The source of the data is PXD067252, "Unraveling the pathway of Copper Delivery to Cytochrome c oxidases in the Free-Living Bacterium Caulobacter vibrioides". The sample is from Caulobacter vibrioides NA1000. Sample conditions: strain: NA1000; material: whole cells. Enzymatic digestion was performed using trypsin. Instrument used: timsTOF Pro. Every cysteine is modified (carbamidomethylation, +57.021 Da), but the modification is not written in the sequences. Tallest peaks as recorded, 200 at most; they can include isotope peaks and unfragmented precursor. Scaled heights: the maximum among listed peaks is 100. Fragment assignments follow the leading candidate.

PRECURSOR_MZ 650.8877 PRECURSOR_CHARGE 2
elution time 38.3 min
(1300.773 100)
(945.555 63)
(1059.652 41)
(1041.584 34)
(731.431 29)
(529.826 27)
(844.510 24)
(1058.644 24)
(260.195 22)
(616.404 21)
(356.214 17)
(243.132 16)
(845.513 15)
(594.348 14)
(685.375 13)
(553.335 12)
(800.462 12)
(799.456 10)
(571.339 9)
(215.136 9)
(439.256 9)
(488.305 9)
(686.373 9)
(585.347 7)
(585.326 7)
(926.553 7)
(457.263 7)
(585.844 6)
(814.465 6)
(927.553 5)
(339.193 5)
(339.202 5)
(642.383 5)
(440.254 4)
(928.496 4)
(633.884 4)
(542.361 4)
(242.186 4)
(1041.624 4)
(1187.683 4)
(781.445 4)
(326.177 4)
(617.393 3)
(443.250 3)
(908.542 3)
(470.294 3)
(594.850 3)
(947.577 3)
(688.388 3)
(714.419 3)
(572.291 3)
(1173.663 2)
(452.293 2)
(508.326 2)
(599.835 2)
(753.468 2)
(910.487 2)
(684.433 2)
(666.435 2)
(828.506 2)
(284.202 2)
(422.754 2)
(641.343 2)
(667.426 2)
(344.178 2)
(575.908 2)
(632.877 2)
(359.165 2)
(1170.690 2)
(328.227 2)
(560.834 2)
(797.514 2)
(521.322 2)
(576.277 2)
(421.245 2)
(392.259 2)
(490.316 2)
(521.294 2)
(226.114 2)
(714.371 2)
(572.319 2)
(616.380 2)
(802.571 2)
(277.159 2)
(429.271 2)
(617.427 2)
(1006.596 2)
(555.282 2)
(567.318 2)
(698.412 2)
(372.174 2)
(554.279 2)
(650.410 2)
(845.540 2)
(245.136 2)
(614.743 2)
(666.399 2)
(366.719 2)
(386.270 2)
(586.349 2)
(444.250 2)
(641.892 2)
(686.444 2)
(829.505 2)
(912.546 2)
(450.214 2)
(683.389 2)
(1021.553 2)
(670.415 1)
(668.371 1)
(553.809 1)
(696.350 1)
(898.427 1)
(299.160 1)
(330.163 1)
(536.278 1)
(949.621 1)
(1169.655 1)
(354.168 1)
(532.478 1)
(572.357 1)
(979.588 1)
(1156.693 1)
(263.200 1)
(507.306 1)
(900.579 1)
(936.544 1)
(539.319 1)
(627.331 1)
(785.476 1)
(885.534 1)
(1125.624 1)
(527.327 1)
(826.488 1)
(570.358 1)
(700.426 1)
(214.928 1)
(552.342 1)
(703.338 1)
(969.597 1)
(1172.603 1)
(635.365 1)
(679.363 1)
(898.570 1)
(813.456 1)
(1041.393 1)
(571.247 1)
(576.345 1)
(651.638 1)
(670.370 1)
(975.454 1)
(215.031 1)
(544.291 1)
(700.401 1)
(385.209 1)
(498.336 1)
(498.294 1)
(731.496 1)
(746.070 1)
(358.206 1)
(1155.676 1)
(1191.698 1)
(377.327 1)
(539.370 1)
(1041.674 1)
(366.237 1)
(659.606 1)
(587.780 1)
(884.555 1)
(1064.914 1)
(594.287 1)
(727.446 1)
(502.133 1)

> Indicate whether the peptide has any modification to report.
No modification to report.

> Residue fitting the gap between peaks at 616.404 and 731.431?
They sit 115.027 apart, and that matches aspartate (D) (residue mass 115.027).

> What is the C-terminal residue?
Lysine, i.e. K.

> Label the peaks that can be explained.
{"260.195": "y2 +IK", "488.305": "y4 +LD", "616.404": "y5 +K", "731.431": "y6 +D", "844.510": "y7 +L", "422.754": "y7^2", "945.555": "y8 +T", "1058.644": "y9 +L", "529.826": "y9^2", "1187.683": "y10 +E", "594.348": "y10^2", "243.132": "b2 +LE", "356.214": "b3 +L", "457.263": "b4 +T", "570.358": "b5 +L", "685.375": "b6 +D", "813.456": "b7 +K", "926.553": "b8 +L", "1041.584": "b9 +D", "521.294": "b9^2", "242.186": "y2-H2O", "470.294": "y4-H2O", "826.488": "y7-H2O", "1041.624": "y9-NH3", "1169.655": "y10-H2O", "585.347": "y10-H2O^2", "439.256": "b4-H2O", "552.342": "b5-H2O", "908.542": "b8-H2O", "215.136": "a2", "328.227": "a3", "429.271": "a4", "785.476": "a7", "641.892": "p-H2O^2", "642.383": "p-NH3^2", "1300.773": "p", "330.163": "int. TLD", "344.178": "int. ELT", "443.250": "int. LTLD", "444.250": "int. LTLD+i", "585.844": "y10-H2O^2+i", "586.349": "y10-H2O^2+2i", "594.850": "y10^2+i", "686.373": "b6+i", "845.513": "y7+i", "927.553": "b8+i"}

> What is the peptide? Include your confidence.
LELTLDKLDIK (confident)